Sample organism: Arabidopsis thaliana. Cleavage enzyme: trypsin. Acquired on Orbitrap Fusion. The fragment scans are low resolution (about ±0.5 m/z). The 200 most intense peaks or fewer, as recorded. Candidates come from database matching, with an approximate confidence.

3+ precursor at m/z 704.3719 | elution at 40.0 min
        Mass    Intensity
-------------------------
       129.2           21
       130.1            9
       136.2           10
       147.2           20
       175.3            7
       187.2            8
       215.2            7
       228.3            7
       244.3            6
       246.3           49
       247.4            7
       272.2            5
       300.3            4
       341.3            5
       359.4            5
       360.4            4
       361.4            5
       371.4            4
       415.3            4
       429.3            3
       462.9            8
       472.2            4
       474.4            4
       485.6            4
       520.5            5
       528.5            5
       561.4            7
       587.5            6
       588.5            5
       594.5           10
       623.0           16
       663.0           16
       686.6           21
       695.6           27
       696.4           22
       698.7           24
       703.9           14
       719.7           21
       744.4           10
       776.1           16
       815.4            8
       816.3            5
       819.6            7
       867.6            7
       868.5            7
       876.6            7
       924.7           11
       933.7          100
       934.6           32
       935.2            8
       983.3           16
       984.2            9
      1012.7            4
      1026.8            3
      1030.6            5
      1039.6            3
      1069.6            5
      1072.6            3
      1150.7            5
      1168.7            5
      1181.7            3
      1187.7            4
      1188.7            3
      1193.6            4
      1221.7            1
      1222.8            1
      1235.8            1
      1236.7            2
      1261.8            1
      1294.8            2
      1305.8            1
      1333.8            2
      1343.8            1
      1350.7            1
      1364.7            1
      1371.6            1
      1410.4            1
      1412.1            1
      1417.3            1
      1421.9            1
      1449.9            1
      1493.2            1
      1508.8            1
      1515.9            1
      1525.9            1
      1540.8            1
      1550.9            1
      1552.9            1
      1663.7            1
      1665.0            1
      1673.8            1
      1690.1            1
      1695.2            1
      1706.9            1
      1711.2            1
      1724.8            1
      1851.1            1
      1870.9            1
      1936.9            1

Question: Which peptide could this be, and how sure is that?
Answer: RETEDIAKEDHLLSIDVK
Est. probability: 99%

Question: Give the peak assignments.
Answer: 933.7 -> b16++, 246.3 -> y2+, 698.7 -> precursor-H2O+++, 719.7 -> b12++, 129.2 -> a1+ or y1-H2O+, 147.2 -> y1+, 623.0 -> b16+++, 663.0 -> b11++, 983.3 -> b17++, 776.1 -> b13++, 924.7 -> y8+ or b16-H2O++, 594.5 -> b10++, 744.4 -> b6+, 462.9 -> y8++, 815.4 -> b7+, 819.6 -> b14++, 561.4 -> y5+, 520.5 -> y9++, 359.4 -> a3+, 1168.7 -> y10+, 361.4 -> y3+, 1150.7 -> y10-H2O+, 1187.7 -> b10+, 472.2 -> b8++, 474.4 -> y4+, 1072.6 -> b9+, 1039.6 -> y9+, 1188.7 -> b10+ M+1, 1550.9 -> b13+